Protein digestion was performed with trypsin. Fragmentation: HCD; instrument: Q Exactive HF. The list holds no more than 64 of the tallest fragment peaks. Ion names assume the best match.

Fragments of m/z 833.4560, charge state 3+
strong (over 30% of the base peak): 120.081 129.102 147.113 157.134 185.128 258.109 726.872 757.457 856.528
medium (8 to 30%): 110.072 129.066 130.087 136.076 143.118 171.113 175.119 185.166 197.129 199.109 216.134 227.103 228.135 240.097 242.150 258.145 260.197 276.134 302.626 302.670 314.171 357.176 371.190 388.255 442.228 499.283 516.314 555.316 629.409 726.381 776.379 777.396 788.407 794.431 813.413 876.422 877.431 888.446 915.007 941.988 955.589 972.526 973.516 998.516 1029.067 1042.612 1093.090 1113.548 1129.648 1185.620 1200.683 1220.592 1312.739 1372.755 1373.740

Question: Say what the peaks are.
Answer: 147.113 y1 +K; 260.197 y2 +I; 388.255 y4 +GA; 516.314 y5 +Q; 629.409 y6 +L; 757.457 y7 +Q; 856.528 y8 +V; 955.589 y9 +V; 1042.612 y10 +S; 1129.648 y11 +S; 1200.683 y12 +A; 1372.755 y14 +GD; 794.431 y16²⁺ +SK; 915.007 y19²⁺ +AAV; 972.526 y20²⁺ +D; 1029.067 y21²⁺ +L; 1093.090 y22²⁺ +Q; 185.128 b2 +AL; 314.171 b3 +E; 442.228 b4 +Q; 555.316 b5 +L; 998.516 b10; 129.102 y1-H2O; 130.087 y1-NH3; 499.283 y5-NH3; 813.413 b17-NH3²⁺; 157.134 a2; 129.066 int. GA; 143.118 int. AV-CO; 171.113 int. AV; 216.134 int. SK; 228.135 int. VQ; 240.097 int. EQ-H2O; 242.150 int. QL; 258.109 int. EQ; 258.145 int. AVS; 357.176 int. QLD; 371.190 int. LEQ

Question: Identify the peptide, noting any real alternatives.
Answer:
- ALEQLDAAVSKGDASSVVQLQGAIK, 0.99

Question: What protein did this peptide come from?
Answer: Superoxide dismutase (LOC100825602, I1HKJ7), residues 69 to 93.

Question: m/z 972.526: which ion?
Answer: mz=972.526; ion=y20²⁺; description=the last 20 residues (DAAVSKGDASSVVQLQGAIK), charge 2+

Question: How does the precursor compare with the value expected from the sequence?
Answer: Since the calculated m/z is 833.4535, the error works out to +3.0 ppm.